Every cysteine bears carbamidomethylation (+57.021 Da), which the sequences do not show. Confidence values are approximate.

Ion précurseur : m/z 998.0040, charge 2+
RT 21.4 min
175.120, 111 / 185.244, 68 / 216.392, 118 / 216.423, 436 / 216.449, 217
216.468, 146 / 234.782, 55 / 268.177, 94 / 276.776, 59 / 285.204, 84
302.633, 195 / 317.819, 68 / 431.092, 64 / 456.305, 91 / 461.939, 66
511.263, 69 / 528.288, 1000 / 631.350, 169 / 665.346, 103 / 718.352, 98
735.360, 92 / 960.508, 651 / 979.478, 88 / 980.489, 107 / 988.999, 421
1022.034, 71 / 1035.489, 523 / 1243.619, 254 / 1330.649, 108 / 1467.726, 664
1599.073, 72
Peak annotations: 175.120 = y1+ +R | 631.350 = y6+ | 960.508 = y9+ +LSE | 1243.619 = y12+ +PAD | 1330.649 = y13+ +S | 1467.726 = y14+ +H | 285.204 = b2+ +KR | 528.288 = b4+ +QD | 665.346 = b5+ +H | 1035.489 = b9+ | 718.352 = b13++ | 268.177 = b2-NH3+ | 511.263 = b4-NH3+ | 735.360 = b6-NH3+ | 988.999 = parent-H2O++
Possible peptides:
1. KRQDHSPADLSEALQSGR [0.90]
Modifications: none; Theoretical neutral mass: 1993.9930 Da; Mass error: +0.2 ppm; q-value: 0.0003; Order taken from the database: K1-R2, Q3-D4, P7-D9, L10-E12, L14-G17

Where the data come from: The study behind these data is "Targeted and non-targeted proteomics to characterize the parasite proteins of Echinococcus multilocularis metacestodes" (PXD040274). Sample from Echinococcus multilocularis. Sample details: material: metacestode vesicle tissue; method: nanoLC C18, Q Exactive, data-dependent label-free. The proteins underwent trypsin digestion. Fragmentation was done with HCD.